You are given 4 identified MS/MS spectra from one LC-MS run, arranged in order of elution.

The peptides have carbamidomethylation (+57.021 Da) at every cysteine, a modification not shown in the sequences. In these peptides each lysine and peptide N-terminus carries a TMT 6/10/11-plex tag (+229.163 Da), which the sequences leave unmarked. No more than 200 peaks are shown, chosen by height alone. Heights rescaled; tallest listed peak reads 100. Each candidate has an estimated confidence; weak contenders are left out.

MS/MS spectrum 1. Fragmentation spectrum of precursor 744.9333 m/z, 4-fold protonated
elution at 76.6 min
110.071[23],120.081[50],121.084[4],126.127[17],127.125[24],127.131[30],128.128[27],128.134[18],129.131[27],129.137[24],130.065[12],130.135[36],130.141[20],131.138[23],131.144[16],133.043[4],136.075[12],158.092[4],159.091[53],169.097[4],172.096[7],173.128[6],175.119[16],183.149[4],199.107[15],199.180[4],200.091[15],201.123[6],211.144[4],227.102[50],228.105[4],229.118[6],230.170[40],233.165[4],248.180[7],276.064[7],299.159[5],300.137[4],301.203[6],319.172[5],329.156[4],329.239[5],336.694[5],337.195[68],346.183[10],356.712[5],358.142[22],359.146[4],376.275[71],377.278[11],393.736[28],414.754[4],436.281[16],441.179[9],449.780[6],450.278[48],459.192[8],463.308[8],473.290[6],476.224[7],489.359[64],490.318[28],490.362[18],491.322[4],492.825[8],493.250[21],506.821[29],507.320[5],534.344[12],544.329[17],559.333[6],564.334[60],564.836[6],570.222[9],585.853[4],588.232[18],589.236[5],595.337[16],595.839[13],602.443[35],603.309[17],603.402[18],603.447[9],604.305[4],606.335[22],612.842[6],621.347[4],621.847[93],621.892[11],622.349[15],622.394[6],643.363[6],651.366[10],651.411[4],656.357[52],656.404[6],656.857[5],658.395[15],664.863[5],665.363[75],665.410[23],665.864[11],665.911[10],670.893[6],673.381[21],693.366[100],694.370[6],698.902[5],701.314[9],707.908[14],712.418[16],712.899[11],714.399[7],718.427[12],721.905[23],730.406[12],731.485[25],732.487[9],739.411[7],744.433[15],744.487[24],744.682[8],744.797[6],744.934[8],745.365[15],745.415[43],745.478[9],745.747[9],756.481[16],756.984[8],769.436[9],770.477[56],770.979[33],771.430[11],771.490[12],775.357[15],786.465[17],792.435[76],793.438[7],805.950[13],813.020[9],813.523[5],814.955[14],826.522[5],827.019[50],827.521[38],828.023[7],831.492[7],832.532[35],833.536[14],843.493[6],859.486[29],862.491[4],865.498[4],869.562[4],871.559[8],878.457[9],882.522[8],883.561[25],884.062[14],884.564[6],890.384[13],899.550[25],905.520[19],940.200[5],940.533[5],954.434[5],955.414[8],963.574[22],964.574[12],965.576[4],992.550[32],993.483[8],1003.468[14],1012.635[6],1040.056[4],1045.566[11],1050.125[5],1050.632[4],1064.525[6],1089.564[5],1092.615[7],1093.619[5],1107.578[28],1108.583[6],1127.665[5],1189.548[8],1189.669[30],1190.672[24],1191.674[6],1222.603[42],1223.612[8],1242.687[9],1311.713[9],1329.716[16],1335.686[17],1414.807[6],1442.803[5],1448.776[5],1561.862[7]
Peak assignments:
- 376.275: y1 +K
- 490.318: y2 +N
- 603.402: y3 +L
- 718.427: y4 +D
- 878.457: y5 +C
- 993.483: y6 +D
- 1064.525: y7 +A
- 612.842: y18 4+
- 329.239: b1 +V
- 658.395: b4 +SLE
- 621.892: b8 2+
- 665.410: b9 2+ +S
- 770.477: b11 2+ +PL
- 827.019: b12 2+ +I
- 883.561: b13 2+ +I
- 1050.125: b16 2+ +FAD
- 473.290: y2-NH3
- 656.404: b9-H2O 2+
- 744.934: parent 4+
- 120.081: imm F
- 133.043: imm C(cam)
- 230.170: intact tag
- 126.127: reporter
- 127.125: reporter
- 127.131: reporter
- 128.128: reporter
- 128.134: reporter
- 129.131: reporter
- 129.137: reporter
- 130.135: reporter
- 130.141: reporter
- 131.138: reporter
- 131.144: reporter
- 121.084: imm F M+1
- 377.278: y1 M+1
- 491.322: y2 M+1
- 622.394: b8 2+ M+1
- 665.911: b9 2+ M+1
- 770.979: b11 2+ M+1
- 827.521: b12 2+ M+1
- 828.023: b12 2+ M+2
- 884.062: b13 2+ M+1
- 884.564: b13 2+ M+2
- 1050.632: b16 2+ M+1
Peptide candidates:
* VSLELGGKSPLIIFADCDLNK: very high, 99%

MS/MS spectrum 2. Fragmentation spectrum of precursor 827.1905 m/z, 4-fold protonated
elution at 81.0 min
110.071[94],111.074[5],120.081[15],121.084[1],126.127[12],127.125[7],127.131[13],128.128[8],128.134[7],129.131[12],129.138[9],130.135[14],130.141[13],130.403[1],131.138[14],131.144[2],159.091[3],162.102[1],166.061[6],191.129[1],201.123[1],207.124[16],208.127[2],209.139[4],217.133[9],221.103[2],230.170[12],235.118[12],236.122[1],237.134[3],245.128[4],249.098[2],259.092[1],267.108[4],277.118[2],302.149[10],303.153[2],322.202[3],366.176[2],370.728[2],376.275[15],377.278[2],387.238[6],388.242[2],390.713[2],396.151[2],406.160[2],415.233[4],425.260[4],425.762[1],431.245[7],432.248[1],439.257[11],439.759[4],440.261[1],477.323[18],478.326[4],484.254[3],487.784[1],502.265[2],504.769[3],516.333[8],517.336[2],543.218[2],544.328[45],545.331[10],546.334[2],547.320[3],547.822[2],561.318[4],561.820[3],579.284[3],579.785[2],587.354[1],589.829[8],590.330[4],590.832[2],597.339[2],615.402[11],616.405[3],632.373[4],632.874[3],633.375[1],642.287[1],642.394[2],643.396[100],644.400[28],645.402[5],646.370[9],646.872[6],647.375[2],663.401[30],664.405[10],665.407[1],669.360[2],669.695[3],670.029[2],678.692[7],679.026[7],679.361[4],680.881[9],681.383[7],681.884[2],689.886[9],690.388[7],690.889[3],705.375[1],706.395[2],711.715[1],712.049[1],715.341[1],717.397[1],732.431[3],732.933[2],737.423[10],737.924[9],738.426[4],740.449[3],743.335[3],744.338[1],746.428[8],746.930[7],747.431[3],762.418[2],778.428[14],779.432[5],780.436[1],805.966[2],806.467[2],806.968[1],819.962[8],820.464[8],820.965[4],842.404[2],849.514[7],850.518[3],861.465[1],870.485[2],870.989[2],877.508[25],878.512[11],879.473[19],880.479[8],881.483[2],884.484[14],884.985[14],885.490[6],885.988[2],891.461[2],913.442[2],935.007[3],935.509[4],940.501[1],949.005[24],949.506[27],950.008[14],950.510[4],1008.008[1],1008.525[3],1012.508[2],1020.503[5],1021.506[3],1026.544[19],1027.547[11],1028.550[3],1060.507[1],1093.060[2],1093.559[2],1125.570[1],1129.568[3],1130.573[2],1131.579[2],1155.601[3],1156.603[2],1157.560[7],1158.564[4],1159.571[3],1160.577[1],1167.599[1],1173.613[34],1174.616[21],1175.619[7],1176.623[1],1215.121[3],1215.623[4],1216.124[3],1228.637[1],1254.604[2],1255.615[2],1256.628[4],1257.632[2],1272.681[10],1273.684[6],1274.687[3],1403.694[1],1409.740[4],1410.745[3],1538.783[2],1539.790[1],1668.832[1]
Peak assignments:
- 376.275: y1 +K
- 477.323: y2 +T
- 663.401: y3 +W
- 778.428: y4 +D
- 879.473: y5 +T
- 1026.544: y6 +F
- 1173.613: y7 +F
- 1272.681: y8 +V
- 1409.740: y9 +H
- 705.375: y9 2+
- 1538.783: y10 +E
- 1008.008: y14 2+
- 1093.060: y16 2+ +GI
- 1215.121: y18 2+ +PF
- 431.245: b3 +GGS
- 544.328: b4 +L
- 643.396: b5 +V
- 740.449: b6 +P
- 877.508: b7 +H
- 439.257: b7 2+
- 487.784: b8 2+ +P
- 561.318: b9 2+ +F
- 589.829: b10 2+ +G
- 646.370: b11 2+ +I
- 689.886: b12 2+ +S
- 746.428: b13 2+ +L
- 819.962: b14 2+ +F
- 884.484: b15 2+ +E
- 949.005: b16 2+ +E
- 678.692: b17 3+ +H
- 711.715: b18 3+ +V
- 861.465: y5-H2O
- 1008.525: y6-H2O
- 504.769: y6-H2O 2+
- 1155.601: y7-H2O
- 680.881: b12-H2O 2+
- 737.423: b13-H2O 2+
- 516.333: a4
- 615.402: a5
- 849.514: a7
- 201.123: int SL
- 207.124: int PH-CO
- 209.139: int HV-CO
- 217.133: int PF-CO
- 235.118: int PH
- 237.134: int HV
- 245.128: int PF
- 249.098: int EH-H2O
- 259.092: int EE
- 267.108: int EH
- 277.118: int FE
- 302.149: int PFG
- 366.176: int EHV
- 396.151: int EEH
- 406.160: int FEE
- 415.233: int PFGI
- 502.265: int PFGIS
- 543.218: int FEEH
- 110.071: imm H
- 120.081: imm F
- 159.091: imm W
- 230.170: intact tag
- 126.127: reporter
- 127.125: reporter
- 127.131: reporter
- 128.128: reporter
- 128.134: reporter
- 129.131: reporter
- 129.138: reporter
- 130.135: reporter
- 130.141: reporter
- 131.138: reporter
- 131.144: reporter
- 111.074: imm H M+1
- 121.084: imm F M+1
- 208.127: int PH-CO M+1
- 236.122: int PH M+1
- 303.153: int PFG M+1
- 377.278: y1 M+1
- 432.248: b3 M+1
- 439.759: b7 2+ M+1
- 440.261: b7 2+ M+2
- 478.326: y2 M+1
- 517.336: a4 M+1
- 545.331: b4 M+1
- 546.334: b4 M+2
- 561.820: b9 2+ M+1
- 590.330: b10 2+ M+1
- 590.832: b10 2+ M+2
- 616.405: a5 M+1
- 644.400: b5 M+1
- 645.402: b5 M+2
- 646.872: b11 2+ M+1
- 647.375: b11 2+ M+2
- 664.405: y3 M+1
- 665.407: y3 M+2
- 679.026: b17 3+ M+1
- 679.361: b17 3+ M+2
- 681.383: b12-H2O 2+ M+1
- 681.884: b12-H2O 2+ M+2
- 690.388: b12 2+ M+1
- 690.889: b12 2+ M+2
- 712.049: b18 3+ M+1
- 737.924: b13-H2O 2+ M+1
- 738.426: b13-H2O 2+ M+2
- 746.930: b13 2+ M+1
- 747.431: b13 2+ M+2
- 779.432: y4 M+1
- 780.436: y4 M+2
- 820.464: b14 2+ M+1
- 820.965: b14 2+ M+2
- 850.518: a7 M+1
- 878.512: b7 M+1
- 880.479: y5 M+1
- 881.483: y5 M+2
- 884.985: b15 2+ M+1
- 885.490: b15 2+ M+2
- 885.988: b15 2+ M+3
- 949.506: b16 2+ M+1
- 950.008: b16 2+ M+2
- 950.510: b16 2+ M+3
- 1027.547: y6 M+1
- 1028.550: y6 M+2
- 1093.559: y16 2+ M+1
- 1156.603: y7-H2O M+1
- 1174.616: y7 M+1
- 1175.619: y7 M+2
- 1176.623: y7 M+3
- 1215.623: y18 2+ M+1
- 1216.124: y18 2+ M+2
- 1273.684: y8 M+1
- 1274.687: y8 M+2
- 1410.745: y9 M+1
- 1539.790: y10 M+1
Peptide candidates:
* GGSLVPHPFGISLFEEHVFFTDWTK: very high, 99%

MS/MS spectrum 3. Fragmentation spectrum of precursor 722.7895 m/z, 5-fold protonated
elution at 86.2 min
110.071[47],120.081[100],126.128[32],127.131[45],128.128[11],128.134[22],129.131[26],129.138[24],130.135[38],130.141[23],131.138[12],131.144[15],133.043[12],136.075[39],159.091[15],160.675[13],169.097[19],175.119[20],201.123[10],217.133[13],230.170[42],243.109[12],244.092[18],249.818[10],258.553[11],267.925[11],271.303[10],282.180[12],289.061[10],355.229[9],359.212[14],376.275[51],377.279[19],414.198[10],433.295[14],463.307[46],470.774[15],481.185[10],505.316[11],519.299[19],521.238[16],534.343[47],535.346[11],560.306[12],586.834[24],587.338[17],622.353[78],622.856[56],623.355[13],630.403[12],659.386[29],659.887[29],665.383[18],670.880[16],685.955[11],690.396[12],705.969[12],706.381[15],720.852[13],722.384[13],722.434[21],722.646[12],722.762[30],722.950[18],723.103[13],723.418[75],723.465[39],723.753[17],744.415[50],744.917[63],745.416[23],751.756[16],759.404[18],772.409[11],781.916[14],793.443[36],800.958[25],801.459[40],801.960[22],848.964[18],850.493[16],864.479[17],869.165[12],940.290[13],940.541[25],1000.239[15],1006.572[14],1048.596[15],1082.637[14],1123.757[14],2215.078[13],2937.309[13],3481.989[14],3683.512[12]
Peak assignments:
- 376.275: y1 +K
- 463.307: y2 +S
- 534.343: y3 +A
- 665.383: y4 +M
- 793.443: y6 +GA
- 864.479: y7 +A
- 586.834: b9 2+
- 622.353: b10 2+ +A
- 670.880: b11 2+ +P
- 744.415: b12 2+ +F
- 800.958: b13 2+ +I
- 850.493: b14 2+ +V
- 772.409: y14-H2O 2+
- 282.180: int LAP
- 414.198: int VDQA
- 120.081: imm F
- 230.170: intact tag
- 126.128: reporter
- 127.131: reporter
- 128.128: reporter
- 128.134: reporter
- 129.131: reporter
- 129.138: reporter
- 130.135: reporter
- 130.141: reporter
- 131.138: reporter
- 131.144: reporter
- 377.279: y1 M+1
- 535.346: y3 M+1
- 587.338: b9 2+ M+1
- 622.856: b10 2+ M+1
- 623.355: b10 2+ M+2
- 744.917: b12 2+ M+1
- 745.416: b12 2+ M+2
- 801.459: b13 2+ M+1
- 801.960: b13 2+ M+2
Peptide candidates:
* RVSMELGGLAPFIVFDSANVDQAVAGAMASK: high, 90%

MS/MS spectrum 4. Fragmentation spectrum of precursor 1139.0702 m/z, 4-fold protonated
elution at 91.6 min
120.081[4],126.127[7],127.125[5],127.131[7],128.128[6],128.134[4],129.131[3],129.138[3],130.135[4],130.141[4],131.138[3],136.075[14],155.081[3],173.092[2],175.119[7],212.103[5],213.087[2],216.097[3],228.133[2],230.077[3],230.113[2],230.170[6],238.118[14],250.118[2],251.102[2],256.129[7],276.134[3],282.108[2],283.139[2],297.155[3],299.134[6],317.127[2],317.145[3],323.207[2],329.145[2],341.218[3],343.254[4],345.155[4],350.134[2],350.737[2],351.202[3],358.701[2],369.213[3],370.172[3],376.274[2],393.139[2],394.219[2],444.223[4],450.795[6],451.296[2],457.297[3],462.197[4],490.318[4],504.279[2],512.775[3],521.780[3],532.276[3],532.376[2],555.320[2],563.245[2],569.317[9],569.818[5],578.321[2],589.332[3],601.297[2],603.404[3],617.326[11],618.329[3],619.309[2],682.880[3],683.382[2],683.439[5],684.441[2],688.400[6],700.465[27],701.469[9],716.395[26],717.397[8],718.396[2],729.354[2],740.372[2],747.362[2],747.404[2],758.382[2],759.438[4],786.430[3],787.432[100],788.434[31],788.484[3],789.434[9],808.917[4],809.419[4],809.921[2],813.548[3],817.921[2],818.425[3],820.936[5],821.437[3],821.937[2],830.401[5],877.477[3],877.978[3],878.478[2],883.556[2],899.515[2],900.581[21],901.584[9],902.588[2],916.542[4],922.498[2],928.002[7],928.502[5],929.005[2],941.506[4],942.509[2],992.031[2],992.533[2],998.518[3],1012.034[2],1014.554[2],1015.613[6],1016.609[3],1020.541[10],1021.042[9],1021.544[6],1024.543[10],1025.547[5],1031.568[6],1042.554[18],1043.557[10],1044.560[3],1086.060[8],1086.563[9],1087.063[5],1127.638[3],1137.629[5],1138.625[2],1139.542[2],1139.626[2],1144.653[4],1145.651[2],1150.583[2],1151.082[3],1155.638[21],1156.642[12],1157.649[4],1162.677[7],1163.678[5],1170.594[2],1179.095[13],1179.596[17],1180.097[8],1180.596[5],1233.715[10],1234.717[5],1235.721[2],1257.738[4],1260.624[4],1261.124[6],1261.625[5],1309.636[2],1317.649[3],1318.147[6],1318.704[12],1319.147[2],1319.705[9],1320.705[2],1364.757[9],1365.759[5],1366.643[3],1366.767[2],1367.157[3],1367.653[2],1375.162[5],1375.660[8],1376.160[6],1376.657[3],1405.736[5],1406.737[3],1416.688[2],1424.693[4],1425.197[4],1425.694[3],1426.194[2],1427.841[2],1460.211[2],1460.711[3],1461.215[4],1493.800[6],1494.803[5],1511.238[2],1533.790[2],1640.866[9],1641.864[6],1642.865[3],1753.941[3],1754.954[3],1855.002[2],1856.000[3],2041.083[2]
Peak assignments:
- 175.119: y1 +R
- 532.376: y2 +K
- 700.465: y4 +PA
- 350.737: y4 2+
- 813.548: y5 +I
- 900.581: y6 +S
- 450.795: y6 2+
- 1015.613: y7 +D
- 1162.677: y8 +F
- 1233.715: y9 +A
- 1364.757: y10 +M
- 682.880: y10 2+
- 1493.800: y11 +E
- 747.404: y11 2+
- 1640.866: y12 +F
- 820.936: y12 2+
- 1753.941: y13 +L
- 877.477: y13 2+
- 1855.002: y14 +T
- 928.002: y14 2+
- 992.031: y15 2+ +Q
- 1020.541: y16 2+ +G
- 1086.060: y17 2+ +M
- 1150.583: y18 2+ +E
- 1179.095: y19 2+ +G
- 1260.624: y20 2+ +Y
- 1317.649: y21 2+ +N
- 1375.162: y22 2+ +D
- 1424.693: y23 2+ +V
- 1460.211: y24 2+ +A
- 343.254: b1 +I
- 457.297: b2 +N
- 617.326: b3 +C
- 716.395: b4 +V
- 787.432: b5 +A
- 941.506: b7 +PG
- 1042.554: b8 +T
- 1155.638: b9 +I
- 1318.704: b10 +Y
- 1405.736: b11 +S
- 1533.790: b12 +Q
- 683.439: y4-NH3
- 883.556: y6-NH3
- 1012.034: y16-NH3 2+
- 1366.643: y22-NH3 2+
- 1024.543: b8-H2O
- 589.332: a3
- 688.400: a4
- 759.438: a5
- 1014.554: a8
- 1127.638: a9
- 155.081: int PG
- 173.092: int TA
- 212.103: int QT-H2O
- 216.097: int SQ
- 230.077: int DN
- 230.113: int QT
- 238.118: int PGT-H2O
- 251.102: int YS
- 256.129: int PGT
- 299.134: int SQT-H2O
- 317.127: int MGQ
- 317.145: int SQT
- 329.145: int VDN
- 350.134: int YGE
- 369.213: int PGTI
- 393.139: int DNY
- 532.276: int PGTIY
- 619.309: int PGTIYS
- 120.081: imm F
- 136.075: imm Y
- 230.170: intact tag
- 126.127: reporter
- 127.125: reporter
- 127.131: reporter
- 128.128: reporter
- 128.134: reporter
- 129.131: reporter
- 129.138: reporter
- 130.135: reporter
- 130.141: reporter
- 131.138: reporter
- 451.296: y6 2+ M+1
- 618.329: b3 M+1
- 683.382: y10 2+ M+1
- 684.441: y4-NH3 M+1
- 701.469: y4 M+1
- 717.397: b4 M+1
- 718.396: b4 M+2
- 788.434: b5 M+1
- 789.434: b5 M+2
- 821.437: y12 2+ M+1
- 821.937: y12 2+ M+2
- 877.978: y13 2+ M+1
- 878.478: y13 2+ M+2
- 901.584: y6 M+1
- 902.588: y6 M+2
- 928.502: y14 2+ M+1
- 929.005: y14 2+ M+2
- 942.509: b7 M+1
- 992.533: y15 2+ M+1
- 1016.609: y7 M+1
- 1021.042: y16 2+ M+1
- 1021.544: y16 2+ M+2
- 1025.547: b8-H2O M+1
- 1043.557: b8 M+1
- 1044.560: b8 M+2
- 1086.563: y17 2+ M+1
- 1087.063: y17 2+ M+2
- 1151.082: y18 2+ M+1
- 1156.642: b9 M+1
- 1157.649: b9 M+2
- 1163.678: y8 M+1
- 1179.596: y19 2+ M+1
- 1180.097: y19 2+ M+2
- 1180.596: y19 2+ M+3
- 1234.717: y9 M+1
- 1235.721: y9 M+2
- 1261.124: y20 2+ M+1
- 1261.625: y20 2+ M+2
- 1318.147: y21 2+ M+1
- 1319.705: b10 M+1
- 1320.705: b10 M+2
- 1365.759: y10 M+1
- 1366.767: y10 M+2
- 1375.660: y22 2+ M+1
- 1376.160: y22 2+ M+2
- 1376.657: y22 2+ M+3
- 1406.737: b11 M+1
- 1425.197: y23 2+ M+1
- 1425.694: y23 2+ M+2
- 1426.194: y23 2+ M+3
- 1460.711: y24 2+ M+1
- 1461.215: y24 2+ M+2
- 1494.803: y11 M+1
- 1641.864: y12 M+1
- 1642.865: y12 M+2
- 1754.954: y13 M+1
- 1856.000: y14 M+1
Peptide candidates:
* INCVAPGTIYSQTAVDNYGEMGQTLFEMAFDSIPAKR: very high, 99%

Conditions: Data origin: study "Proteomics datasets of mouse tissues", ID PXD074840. Sampled organism(s): Mus musculus. Proteolytic enzyme: trypsin. Which instrument and fragmentation? Orbitrap Exploris 240 and HCD.